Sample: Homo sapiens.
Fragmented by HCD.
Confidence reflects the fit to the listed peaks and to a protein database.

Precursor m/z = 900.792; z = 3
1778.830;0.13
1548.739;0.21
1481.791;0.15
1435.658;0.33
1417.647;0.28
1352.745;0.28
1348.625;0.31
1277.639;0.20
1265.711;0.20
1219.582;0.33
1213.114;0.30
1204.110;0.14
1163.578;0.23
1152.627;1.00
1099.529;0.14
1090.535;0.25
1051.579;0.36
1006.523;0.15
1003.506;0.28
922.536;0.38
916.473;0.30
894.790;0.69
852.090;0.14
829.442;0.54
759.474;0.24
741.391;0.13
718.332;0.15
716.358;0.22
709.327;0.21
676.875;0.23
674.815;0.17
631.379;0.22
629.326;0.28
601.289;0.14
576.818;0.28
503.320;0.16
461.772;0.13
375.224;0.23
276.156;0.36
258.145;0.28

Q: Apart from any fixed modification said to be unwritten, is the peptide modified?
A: Nope.

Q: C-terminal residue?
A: Residue: lysine (K).

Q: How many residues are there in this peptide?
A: Residues: 23.

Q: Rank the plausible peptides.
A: RETIESLSSSEESITEYKQKVEK, probability 0.99

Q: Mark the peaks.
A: 258.15 y2-H2O | 276.16 y2 | 375.22 y3 | 461.77 y7²⁺ | 503.32 y4 | 576.82 y9²⁺ | 601.29 b11-H2O²⁺ | 629.33 b5 | 631.38 y5 | 674.82 b12²⁺ | 676.88 y11²⁺ | 709.33 b13-H2O²⁺ | 716.36 b6 | 718.33 b13²⁺ | 741.39 y12²⁺ | 759.47 y6 | 829.44 b7 | 894.79 prec-H2O³⁺ | 916.47 b8 | 922.54 y7 | 1003.51 b9 | 1051.58 y8 | 1090.54 b10 | 1099.53 b19²⁺ | 1152.63 y9 | 1163.58 b20²⁺ | 1204.11 b21-H2O²⁺ | 1213.11 b21²⁺ | 1219.58 b11 | 1265.71 y10 | 1277.64 b22²⁺ | 1348.63 b12 | 1352.75 y11 | 1417.65 b13-H2O | 1435.66 b13 | 1481.79 y12 | 1548.74 b14 | 1778.83 b16

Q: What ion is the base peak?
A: m/z 1152.627 represents y9, namely the last 9 residues (TEYKQKVEK), charge 1+.

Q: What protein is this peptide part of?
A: Beta-casein (CSN2, P05814), residues 16 to 38.